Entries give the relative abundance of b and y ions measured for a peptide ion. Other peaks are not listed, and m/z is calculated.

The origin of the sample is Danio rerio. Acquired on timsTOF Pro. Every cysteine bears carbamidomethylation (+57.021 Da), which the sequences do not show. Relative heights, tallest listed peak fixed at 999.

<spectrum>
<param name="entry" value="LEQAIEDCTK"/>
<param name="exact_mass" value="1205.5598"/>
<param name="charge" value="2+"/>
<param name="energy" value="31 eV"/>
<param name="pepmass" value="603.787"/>
<mz>243.134 371.193 408.191 442.230 523.218 652.261 765.345 836.382 964.440</mz>
<height>671 712 712 999 356 479 630 547 370</height>
<assignment>"b2" "b3" "y3" "b4" "y4" "y5" "y6" "y7" "y8"</assignment>
</spectrum>

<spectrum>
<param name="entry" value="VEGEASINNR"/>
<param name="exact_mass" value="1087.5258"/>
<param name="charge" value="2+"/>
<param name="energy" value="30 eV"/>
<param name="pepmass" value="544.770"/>
<mz>229.118 286.140 403.205 415.182 486.219 516.289 603.321 674.358 686.336 803.401 860.422 989.465</mz>
<height>333 432 851 284 111 321 999 641 407 555 715 691</height>
<assignment>"b2" "b3" "y3" "b4" "b5" "y4" "y5" "y6" "b7" "y7" "y8" "y9"</assignment>
</spectrum>

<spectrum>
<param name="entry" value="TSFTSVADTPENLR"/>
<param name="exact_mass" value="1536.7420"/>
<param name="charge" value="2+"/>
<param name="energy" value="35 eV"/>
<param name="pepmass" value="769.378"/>
<mz>288.203 336.155 402.246 437.203 524.235 531.289 623.304 628.341 694.341 729.389 809.368 844.416 910.415 915.453 1014.521 1101.553 1202.601 1349.670</mz>
<height>297 325 217 485 148 63 245 999 51 582 51 548 68 491 388 240 143 51</height>
<assignment>"y2" "b3" "y3" "b4" "b5" "y4" "b6" "y5" "b7" "y6" "b8" "y7" "b9" "y8" "y9" "y10" "y11" "y12"</assignment>
</spectrum>

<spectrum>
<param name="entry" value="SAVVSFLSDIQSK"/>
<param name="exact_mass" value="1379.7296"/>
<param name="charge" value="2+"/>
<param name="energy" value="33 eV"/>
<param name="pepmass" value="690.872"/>
<mz>234.145 258.145 357.213 362.203 444.245 475.287 590.314 591.314 677.346 704.398 790.430 791.430 906.457 937.499 1019.541 1024.531 1123.599 1222.668</mz>
<height>225 999 538 386 209 253 76 120 247 215 63 313 101 136 38 92 120 174</height>
<assignment>"y2" "b3" "b4" "y3" "b5" "y4" "y5" "b6" "y6" "b7" "y7" "b8" "b9" "y8" "b10" "y9" "y10" "y11"</assignment>
</spectrum>

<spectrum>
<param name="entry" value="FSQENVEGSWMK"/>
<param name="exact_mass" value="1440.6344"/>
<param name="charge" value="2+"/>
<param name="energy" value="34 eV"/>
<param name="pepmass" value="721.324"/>
<mz>278.153 363.166 464.233 492.209 551.265 606.252 608.286 737.329 836.397 891.384 950.440 1079.483 1164.496 1207.541</mz>
<height>101 101 494 236 550 370 112 999 370 449 370 471 101 101</height>
<assignment>"y2" "b3" "y3" "b4" "y4" "b5" "y5" "y6" "y7" "b8" "y8" "y9" "b10" "y10"</assignment>
</spectrum>

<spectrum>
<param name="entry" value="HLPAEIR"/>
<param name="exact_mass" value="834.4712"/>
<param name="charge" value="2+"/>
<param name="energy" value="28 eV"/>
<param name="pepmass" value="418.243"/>
<mz>251.150 288.203 417.246 488.283 548.283 585.336 698.420</mz>
<height>251 744 95 182 243 999 95</height>
<assignment>"b2" "y2" "y3" "y4" "b5" "y5" "y6"</assignment>
</spectrum>

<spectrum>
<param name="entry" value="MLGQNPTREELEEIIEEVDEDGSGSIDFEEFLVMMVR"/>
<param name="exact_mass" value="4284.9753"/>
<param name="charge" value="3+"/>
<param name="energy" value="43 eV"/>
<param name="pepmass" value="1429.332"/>
<mz>274.187 405.228 430.212 536.268 544.255 635.316 635.337 641.308 748.421 764.359 820.901 877.443 895.489 898.456 908.934 941.964 966.448 1006.486 1024.532 1030.969 1056.020 1088.482 1113.533 1138.016 1153.574 1156.542 1178.055 1264.079 1300.643 1307.595 1323.601 1379.622 1380.143 1436.164 1493.677 1696.254</mz>
<height>195 616 260 999 58 143 253 65 130 169 246 240 195 246 298 143 324 298 162 804 396 78 253 240 58 58 58 272 58 298 357 71 117 324 214 156</height>
<assignment>"y2" "y3" "b4" "y4" "b5" "b11^2+" "y5" "b6" "y6" "b13^2+" "b14^2+" "b15^2+" "y7" "b8" "y16^2+" "b16^2+" "y17^2+" "b17^2+" "y8" "y18^2+" "b18^2+" "y19^2+" "b19^2+" "y20^2+" "y9" "b10" "b20^2+" "b22^2+" "y10" "b23^2+" "y23^2+" "b25^2+" "y24^2+" "b26^2+" "b27^2+" "b30^2+"</assignment>
</spectrum>

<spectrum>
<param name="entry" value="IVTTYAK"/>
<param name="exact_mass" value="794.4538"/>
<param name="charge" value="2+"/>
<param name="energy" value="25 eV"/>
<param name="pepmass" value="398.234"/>
<mz>218.150 314.207 381.213 482.261 583.309 682.377</mz>
<height>752 494 999 443 968 608</height>
<assignment>"y2" "b3" "y3" "y4" "y5" "y6"</assignment>
</spectrum>